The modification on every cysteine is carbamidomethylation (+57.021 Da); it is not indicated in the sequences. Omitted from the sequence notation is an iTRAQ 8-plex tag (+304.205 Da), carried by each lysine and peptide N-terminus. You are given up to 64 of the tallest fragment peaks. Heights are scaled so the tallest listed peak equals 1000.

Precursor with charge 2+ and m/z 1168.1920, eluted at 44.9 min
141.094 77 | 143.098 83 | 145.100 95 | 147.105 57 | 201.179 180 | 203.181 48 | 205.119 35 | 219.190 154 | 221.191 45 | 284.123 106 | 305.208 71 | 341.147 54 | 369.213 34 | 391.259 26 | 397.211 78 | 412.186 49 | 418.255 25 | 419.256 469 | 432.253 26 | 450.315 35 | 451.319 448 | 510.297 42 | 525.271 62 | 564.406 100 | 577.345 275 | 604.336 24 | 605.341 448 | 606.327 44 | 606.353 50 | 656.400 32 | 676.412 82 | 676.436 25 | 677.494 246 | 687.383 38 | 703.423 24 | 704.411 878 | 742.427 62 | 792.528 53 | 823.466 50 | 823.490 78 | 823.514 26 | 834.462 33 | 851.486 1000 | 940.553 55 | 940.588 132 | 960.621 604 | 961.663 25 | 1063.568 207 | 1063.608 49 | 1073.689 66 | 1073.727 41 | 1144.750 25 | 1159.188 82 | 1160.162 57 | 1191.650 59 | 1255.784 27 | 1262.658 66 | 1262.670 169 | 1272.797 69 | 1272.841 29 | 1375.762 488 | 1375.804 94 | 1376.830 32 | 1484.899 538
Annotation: 451.319 [y1], 564.406 [y2], 677.494 [y3], 792.528 [y4], 960.621 [y6], 1073.689 [y7], 1144.750 [y8], 1272.797 [y9], 1484.899 [y11], 419.256 [b1], 605.341 [b2], 704.411 [b3], 851.486 [b4], 1063.568 [b6], 1262.658 [b8], 1375.762 [b9], 1255.784 [y9-NH3], 687.383 [b3-NH3], 834.462 [b4-NH3], 391.259 [a1], 577.345 [a2], 676.412 [a3], 823.490 [a4], 1159.188 [p-H2O^2], 341.147 [int. PDQ], 397.211 [int. LPAD], 412.186 [int. PDQA], 510.297 [int. PADLI], 525.271 [int. PDQAL]
Candidate sequences:
* NWVFPDQALPADLIK: 99%
Molecular formula: C96[13C]14H171N25[15N]2O28
Mass error: +21.3 ppm
Bond coverage: 12 of 14
Precursor neutral mass: 2334.369 Da

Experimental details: The sample under study is from Arachis hypogaea. Sample details: run type: fraction series; material: shell; extract: high-pH reversed-phase peptide fraction; itraq channels: mixed treatment conditions. Proteolysis was carried out with trypsin. The data come from TripleTOF 5600.